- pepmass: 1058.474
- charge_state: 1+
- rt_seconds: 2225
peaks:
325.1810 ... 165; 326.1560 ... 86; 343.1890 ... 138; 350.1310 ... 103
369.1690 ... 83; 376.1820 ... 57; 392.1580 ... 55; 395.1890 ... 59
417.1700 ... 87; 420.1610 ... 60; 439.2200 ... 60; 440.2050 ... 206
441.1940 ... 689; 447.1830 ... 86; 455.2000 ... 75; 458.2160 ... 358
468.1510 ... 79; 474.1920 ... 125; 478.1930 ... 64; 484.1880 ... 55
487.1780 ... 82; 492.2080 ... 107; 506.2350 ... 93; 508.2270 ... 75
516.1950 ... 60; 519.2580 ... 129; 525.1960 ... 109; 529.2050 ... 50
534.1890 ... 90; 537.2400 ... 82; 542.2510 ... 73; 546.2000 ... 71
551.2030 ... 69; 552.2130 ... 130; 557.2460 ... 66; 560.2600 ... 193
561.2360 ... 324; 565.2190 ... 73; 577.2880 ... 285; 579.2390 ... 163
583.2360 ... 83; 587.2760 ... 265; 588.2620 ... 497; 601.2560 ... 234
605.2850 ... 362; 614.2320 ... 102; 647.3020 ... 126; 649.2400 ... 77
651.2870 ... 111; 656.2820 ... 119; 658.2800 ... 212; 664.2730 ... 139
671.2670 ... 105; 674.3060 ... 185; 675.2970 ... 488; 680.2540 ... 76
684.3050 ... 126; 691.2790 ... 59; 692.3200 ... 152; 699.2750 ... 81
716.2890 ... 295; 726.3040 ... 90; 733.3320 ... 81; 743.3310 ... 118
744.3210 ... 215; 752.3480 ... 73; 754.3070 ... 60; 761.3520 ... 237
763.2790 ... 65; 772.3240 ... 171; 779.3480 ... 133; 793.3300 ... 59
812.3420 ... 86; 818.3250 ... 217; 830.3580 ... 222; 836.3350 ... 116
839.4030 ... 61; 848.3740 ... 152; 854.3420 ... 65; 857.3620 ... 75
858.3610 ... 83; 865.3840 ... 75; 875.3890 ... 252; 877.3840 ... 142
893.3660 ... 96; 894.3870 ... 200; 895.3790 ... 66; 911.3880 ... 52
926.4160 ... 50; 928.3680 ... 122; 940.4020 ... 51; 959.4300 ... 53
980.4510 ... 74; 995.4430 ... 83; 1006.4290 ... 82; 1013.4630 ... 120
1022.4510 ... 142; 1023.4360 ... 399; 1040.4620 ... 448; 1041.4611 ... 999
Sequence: QTIDFSSNF
Est. probability: 99%
Mods: none; Chemical formula: C47H67N11O17; Theoretical neutral mass: 1057.4716 Da; Share of listed intensity explained: 46%; Cleavages seen: 6 of 8; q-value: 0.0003; Order not fixed by the main ion series: Q1-I3
Ion assignments: 343.1890 -> b3; 350.1310 -> internal DFS; 376.1820 -> internal IDF; 440.2050 -> b4-H2O; 441.1940 -> b4-NH3; 458.2160 -> b4; 577.2880 -> a5; 583.2360 -> y5-H2O; 587.2760 -> b5-H2O; 588.2620 -> b5-NH3; 601.2560 -> y5; 605.2850 -> b5; 674.3060 -> b6-H2O; 675.2970 -> b6-NH3; 692.3200 -> b6; 699.2750 -> y6-NH3; 716.2890 -> y6; 761.3520 -> b7-H2O; 779.3480 -> b7; 812.3420 -> y7-NH3; 865.3840 -> a8; 875.3890 -> b8-H2O; 893.3660 -> b8; 1040.4620 -> parent-H2O; 1041.4611 -> parent-NH3

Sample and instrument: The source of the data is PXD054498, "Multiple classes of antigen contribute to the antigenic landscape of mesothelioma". Sampled organism(s): Homo sapiens. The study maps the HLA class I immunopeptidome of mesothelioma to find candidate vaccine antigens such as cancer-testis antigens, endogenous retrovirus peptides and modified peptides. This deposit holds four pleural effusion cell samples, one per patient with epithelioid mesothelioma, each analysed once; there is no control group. Conditions of this sample: material: pleural effusion cells; clinical group: epithelioid malignant pleural mesothelioma; extract: HLA class I peptides (W6/32 immunoprecipitation). The analysis was done without digesting the sample with a protease. For these measurements the instrument was Bruker Daltonics timsTOF series.